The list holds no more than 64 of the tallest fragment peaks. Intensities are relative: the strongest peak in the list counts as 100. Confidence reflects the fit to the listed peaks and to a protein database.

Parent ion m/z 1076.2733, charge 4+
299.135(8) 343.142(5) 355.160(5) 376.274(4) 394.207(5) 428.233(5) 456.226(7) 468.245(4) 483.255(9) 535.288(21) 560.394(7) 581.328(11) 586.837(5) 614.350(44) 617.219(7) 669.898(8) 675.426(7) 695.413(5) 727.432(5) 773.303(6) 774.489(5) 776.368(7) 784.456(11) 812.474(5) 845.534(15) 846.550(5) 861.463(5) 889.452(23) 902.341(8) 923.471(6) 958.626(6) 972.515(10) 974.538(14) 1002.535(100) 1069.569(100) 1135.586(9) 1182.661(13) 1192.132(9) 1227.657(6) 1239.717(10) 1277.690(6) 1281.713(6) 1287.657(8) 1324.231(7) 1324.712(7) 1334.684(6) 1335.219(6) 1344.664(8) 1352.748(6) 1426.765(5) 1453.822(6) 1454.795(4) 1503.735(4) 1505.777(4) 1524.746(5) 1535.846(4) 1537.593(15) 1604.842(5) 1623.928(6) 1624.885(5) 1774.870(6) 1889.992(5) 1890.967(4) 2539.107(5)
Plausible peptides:
#1 DRYNLNLLPGMSEDGVEYDDLEPNSLAVIPGMGIPEQLK (90%)
Molecular formula: C188H297N47O64S2
Calculated monoisotopic mass: 4301.0872 Da
Matched intensity: 62%
Backbone bonds with an ion: 14 of 38
Protein match: pre-mRNA 3' end processing protein WDR33 (Wdr33, Q8K4P0)
Taxon: Mus musculus
Precursor neutral mass: 4301.064 Da
Residues the ladder does not order: D1-N6, P9-M11, S12-E13, D14-E22, P23-L26, G31-M32, P35-K39
Interpreted peaks:
614.350 y5
727.432 y6
784.456 y7
972.515 y9
1069.569 y10
535.288 y10 2+
1182.661 y11
1281.713 y12
1352.748 y13
776.368 b6
889.452 b7
1002.535 b8
1287.657 b11
1503.735 b13
2539.107 b22
1535.846 y15-NH3
974.538 a8
299.135 int PNS
343.142 int PGMG
355.160 int PEQ
456.226 int PGMGI
468.245 int IPEQ
483.255 int PNSLA
617.219 int PGMSED

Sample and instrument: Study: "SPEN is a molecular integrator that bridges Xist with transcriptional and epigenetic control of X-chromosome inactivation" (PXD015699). Taxon: Mus musculus. Conditions of this sample: material: nuclear extract; extract: GFP-trap immunoprecipitate. The protease here was trypsin. Tandem mass spectra were obtained on Q Exactive HF-X by means of HCD fragmentation.